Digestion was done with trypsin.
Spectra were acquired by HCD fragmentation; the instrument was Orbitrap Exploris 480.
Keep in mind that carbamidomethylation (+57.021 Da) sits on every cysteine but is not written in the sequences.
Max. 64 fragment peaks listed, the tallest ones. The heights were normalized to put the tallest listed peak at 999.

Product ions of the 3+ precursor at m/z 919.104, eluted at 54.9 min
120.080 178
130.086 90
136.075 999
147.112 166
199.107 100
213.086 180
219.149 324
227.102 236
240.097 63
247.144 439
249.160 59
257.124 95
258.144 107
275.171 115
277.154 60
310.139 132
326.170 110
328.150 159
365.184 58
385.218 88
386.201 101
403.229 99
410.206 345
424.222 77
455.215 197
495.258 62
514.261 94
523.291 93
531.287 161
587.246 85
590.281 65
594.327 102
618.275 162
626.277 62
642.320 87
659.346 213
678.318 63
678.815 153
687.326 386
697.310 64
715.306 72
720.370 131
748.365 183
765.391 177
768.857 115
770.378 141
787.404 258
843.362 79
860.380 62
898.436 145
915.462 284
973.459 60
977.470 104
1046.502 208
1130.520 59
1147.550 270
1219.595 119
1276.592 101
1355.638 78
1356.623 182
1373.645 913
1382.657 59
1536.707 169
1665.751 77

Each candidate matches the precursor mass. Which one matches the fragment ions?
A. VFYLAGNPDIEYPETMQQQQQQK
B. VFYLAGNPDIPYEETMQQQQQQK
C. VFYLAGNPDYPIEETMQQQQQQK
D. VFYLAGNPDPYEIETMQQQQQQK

The answer is A.

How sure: secure
Labelled peaks: imm(Y) (136.08), y11 (1373.65), b2 (247.14), y11^2+ (687.33), b3 (410.21), a2 (219.15), y7 (915.46), y9 (1147.55), y6 (787.40), int(PE) (227.10), y5 (659.35), y8 (1046.50), int(PDIE) (455.22), b7-NH3 (748.37), y11-NH3 (1356.62), int(PD) (213.09), imm(F) (120.08), b7 (765.39), y12 (1536.71), y1 (147.11), int(PDIEY) (618.28), y4 (531.29), int(PET) (328.15), y11-NH3^2+ (678.82), y7-NH3 (898.44), y6-NH3 (770.38), int(PET-H2O) (310.14), b11 (1219.60), y2 (275.17), y12^2+ (768.86), int(PDI) (326.17), y2-NH3 (258.14), b9 (977.47), b5 (594.33), y10 (1276.59), y3-NH3 (386.20), int(PE-CO) (199.11), y3 (403.23), int(QQ) (257.12), y4-NH3 (514.26), b4 (523.29), y1-NH3 (130.09), y3-H2O (385.22), y5-NH3 (642.32), int(PETMQ) (587.25), y11-H2O (1355.64), y13 (1665.75), int(FYL) (424.22), int(PETMQQ) (715.31), y11-H2O^2+ (678.32), int(FYLA) (495.26), int(YL) (277.15), b12 (1382.66), int(YL-CO) (249.16), y9-NH3 (1130.52)